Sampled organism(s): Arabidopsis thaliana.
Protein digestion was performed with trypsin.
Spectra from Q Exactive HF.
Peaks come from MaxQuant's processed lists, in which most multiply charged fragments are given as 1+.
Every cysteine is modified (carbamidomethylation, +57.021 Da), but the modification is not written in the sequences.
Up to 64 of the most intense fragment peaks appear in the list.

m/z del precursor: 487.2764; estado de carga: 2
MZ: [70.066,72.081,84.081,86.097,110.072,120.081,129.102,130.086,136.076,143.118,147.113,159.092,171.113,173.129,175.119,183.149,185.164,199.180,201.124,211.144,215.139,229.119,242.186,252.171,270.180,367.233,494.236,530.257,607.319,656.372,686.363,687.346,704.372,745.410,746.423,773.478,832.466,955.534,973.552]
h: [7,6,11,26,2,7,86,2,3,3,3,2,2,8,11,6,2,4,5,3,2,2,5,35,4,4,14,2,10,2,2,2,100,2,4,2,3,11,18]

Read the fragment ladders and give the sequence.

The 2+ precursor at m/z 487.2764 corresponds to a neutral mass of 972.538 Da.

y fragments, read from the C-terminus, starting with one water and one proton (19.018):
y1 175.119: +156.101 = R
y ion 494.236: +319.117 = a gap (residues unknown)
y ion 607.319: +113.083 = L/I
y ion 704.372: +97.053 = P
y ion 832.466: +128.094 = K
MH+ exceeds the last y ion by 141.08, corresponding to L/I with the terminal +27.99

Reading the b ions from the N-terminus, with a proton (1.007) as the start:
b2 270.180: +269.173 = possibly L/I + R
b3 367.233: +97.053 = P

These steps get as far as [Formyl]-LKPL(319.117 Da)R, leaving the gaps open. Each L may be isoleucine.

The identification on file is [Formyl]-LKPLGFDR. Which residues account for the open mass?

319.117: GFD, 319.117 by calculation
The peptide's calculated mass is 972.539 Da.

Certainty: 0.85
Explained peaks: imm. P 70.07; imm. K-17 84.08; imm. L/I 86.10; imm. F 120.08; LG-28 internal 143.12; LG internal 171.11; y1 175.12; PL-28 internal 183.15; PL internal 211.14; a2 242.19; b2-18 252.17; b2 270.18; b3 367.23; y4 494.24; PLGFD internal 530.26; y5 607.32; y6-18 686.36; y6-17 687.35; y6 704.37; y7 832.47; precursor 973.55